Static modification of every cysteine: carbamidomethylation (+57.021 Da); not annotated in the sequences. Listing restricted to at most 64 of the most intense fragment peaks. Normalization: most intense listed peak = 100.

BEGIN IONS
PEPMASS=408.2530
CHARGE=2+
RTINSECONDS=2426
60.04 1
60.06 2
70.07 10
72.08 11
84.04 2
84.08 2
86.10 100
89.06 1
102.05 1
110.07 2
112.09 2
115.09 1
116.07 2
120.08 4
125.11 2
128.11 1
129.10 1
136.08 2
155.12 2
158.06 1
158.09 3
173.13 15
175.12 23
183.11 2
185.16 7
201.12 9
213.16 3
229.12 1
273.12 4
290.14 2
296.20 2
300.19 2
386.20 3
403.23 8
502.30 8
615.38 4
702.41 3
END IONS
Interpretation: SLVLDLR
Conf.: less likely
Lower-ranked matches: SVLLDLR (less likely)
These differ by one swap of neighbours.
Interpreted peaks (top candidate):
m/z 86.10: imm. L/I
m/z 175.12: y1
m/z 173.13: a2
m/z 72.08: imm. V
m/z 201.12: b2
m/z 403.23: y3
m/z 185.16: int. LV-CO
m/z 615.38: y5
m/z 158.09: y1-NH3
m/z 213.16: int. LV
m/z 386.20: y3-NH3
m/z 183.11: b2-H2O
m/z 300.19: b3
m/z 112.09: imm. R-NH3
m/z 60.04: a1
m/z 229.12: int. LD

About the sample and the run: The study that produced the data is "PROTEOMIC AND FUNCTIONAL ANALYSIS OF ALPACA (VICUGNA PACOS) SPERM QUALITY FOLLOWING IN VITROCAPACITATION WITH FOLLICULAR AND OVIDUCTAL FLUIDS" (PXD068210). The sample under study is from Vicugna pacos. Enzymatic digestion was performed using trypsin. Instrument: Q Exactive (fragmentation by HCD).